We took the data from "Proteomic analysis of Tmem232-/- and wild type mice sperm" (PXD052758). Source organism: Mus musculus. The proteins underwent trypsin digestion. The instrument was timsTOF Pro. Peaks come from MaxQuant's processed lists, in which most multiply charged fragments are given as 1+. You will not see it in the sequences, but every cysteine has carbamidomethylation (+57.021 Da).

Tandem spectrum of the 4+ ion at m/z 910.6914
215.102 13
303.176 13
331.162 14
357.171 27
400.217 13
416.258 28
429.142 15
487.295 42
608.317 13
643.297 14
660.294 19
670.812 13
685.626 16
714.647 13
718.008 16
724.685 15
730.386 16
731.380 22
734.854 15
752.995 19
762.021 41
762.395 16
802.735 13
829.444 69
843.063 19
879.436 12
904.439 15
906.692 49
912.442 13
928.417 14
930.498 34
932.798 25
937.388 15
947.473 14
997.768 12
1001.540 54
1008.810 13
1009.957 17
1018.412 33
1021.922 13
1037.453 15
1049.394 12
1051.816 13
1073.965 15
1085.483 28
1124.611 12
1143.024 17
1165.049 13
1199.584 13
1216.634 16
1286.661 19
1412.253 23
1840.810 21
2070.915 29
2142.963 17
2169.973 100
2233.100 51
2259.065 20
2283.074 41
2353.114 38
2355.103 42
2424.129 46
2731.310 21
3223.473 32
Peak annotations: no assignments
Putative peptide: no peptide assigned
Neutral mass: 3638.736 Da